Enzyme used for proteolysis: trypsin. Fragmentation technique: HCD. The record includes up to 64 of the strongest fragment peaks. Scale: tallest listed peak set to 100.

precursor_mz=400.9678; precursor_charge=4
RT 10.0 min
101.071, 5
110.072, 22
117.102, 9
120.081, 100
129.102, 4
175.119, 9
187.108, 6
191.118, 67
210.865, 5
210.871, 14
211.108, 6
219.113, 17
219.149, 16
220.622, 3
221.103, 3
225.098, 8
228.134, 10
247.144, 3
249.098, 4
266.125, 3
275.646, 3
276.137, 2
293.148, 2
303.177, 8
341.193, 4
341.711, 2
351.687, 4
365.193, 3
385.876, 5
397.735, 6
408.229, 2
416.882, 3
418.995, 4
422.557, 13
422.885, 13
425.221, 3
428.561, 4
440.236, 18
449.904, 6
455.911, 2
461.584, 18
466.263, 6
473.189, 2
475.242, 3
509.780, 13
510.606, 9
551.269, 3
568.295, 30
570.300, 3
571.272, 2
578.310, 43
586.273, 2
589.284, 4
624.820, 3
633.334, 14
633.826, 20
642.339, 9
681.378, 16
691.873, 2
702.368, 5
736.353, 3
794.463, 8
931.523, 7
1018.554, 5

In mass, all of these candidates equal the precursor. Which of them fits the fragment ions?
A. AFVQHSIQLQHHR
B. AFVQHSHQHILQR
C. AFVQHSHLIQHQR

Result: C, AFVQHSHLIQHQR.

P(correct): 0.99
Annotated peaks: 101.071 is imm Q; 110.072 is imm H; 120.081 is imm F; 175.119 is y1; 191.118 is a2; 219.113 is b2; 219.149 is internal FV-CO; 220.622 is y3 2+; 225.098 is internal HS; 228.134 is internal VQ; 247.144 is internal FV; 266.125 is internal QH; 276.137 is y4-NH3 2+; 303.177 is y2; 341.193 is y5 2+; 365.193 is internal VQH; 385.876 is y9 3+; 397.735 is y6 2+; 428.561 is y10 3+; 440.236 is y3; 461.584 is y11 3+; 466.263 is y7 2+; 475.242 is internal HSHL; 509.780 is y8 2+; 510.606 is y12 3+; 551.269 is y4-NH3; 568.295 is y4; 578.310 is y9 2+; 633.334 is y10-H2O 2+; 633.826 is y10-NH3 2+; 642.339 is y10 2+; 681.378 is y5; 691.873 is y11 2+; 794.463 is y6; 931.523 is y7; 1018.554 is y8